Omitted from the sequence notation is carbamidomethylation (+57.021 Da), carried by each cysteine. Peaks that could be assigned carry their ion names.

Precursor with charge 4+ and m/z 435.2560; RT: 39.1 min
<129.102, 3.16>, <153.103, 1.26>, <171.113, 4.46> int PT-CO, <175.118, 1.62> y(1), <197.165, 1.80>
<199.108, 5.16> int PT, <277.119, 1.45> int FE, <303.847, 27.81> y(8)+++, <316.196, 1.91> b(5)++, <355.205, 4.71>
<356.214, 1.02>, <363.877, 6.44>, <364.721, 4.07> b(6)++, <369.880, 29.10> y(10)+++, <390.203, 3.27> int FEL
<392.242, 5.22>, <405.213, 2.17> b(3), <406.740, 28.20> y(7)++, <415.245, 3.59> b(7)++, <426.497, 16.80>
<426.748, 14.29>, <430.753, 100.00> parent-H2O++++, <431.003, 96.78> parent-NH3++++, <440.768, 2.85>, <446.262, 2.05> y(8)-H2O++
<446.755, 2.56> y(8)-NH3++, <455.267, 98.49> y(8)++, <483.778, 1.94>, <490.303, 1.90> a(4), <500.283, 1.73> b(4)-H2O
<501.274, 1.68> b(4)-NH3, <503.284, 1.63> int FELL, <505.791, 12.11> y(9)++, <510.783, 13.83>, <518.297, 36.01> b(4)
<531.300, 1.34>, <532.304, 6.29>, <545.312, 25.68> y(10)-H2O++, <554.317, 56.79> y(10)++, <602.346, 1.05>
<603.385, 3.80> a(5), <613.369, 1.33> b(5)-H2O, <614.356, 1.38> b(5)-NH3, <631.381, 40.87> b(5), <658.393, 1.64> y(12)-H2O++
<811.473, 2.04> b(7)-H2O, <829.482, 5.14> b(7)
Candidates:
  KFELLPTPPLSPSRR, 99%
Calculated mass: 1736.9937 Da
Bond coverage: 7 of 14
Precursor neutral mass: 1736.995 Da
Order not shown by the fragments: K1-E3, P9-R14

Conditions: Method used for fragmentation: HCD. The peptides are synthetic standards.